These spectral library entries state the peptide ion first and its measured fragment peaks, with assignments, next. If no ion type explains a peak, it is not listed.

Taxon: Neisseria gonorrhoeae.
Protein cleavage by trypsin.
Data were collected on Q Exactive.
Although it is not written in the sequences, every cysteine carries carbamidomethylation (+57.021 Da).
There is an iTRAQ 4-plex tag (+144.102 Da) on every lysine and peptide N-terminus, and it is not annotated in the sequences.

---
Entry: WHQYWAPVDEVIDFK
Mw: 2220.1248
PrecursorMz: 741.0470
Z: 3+
mzs: [145.111,159.092,291.215,312.155,438.283,441.198,468.248,553.310,596.307,666.394,731.375,759.370,917.456,945.449,1009.534,1016.487,1113.538,1205.658]
intensities: [22,18,36,28,100,19,19,37,51,40,20,53,22,24,21,69,17,19]
ion: ["whole tag","imm. W","y1","int(PVD)","y2","int(PVDE)","b2","y3","b3","y4","a4","b4","a5","b5","y7","b6","b7","y9"]
Confidence in the match: 99%

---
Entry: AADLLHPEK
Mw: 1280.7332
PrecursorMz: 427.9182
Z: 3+
mzs: [110.072,145.109,188.152,216.148,287.183,291.215,402.209,420.258,487.301,515.296,517.313,628.381]
intensities: [61,11,4,5,6,42,100,26,8,51,53,11]
ion: ["imm. H","whole tag","a1","b1","b2","y1","b3","y2","a4","b4","y3","b5"]
Confidence in the match: 99%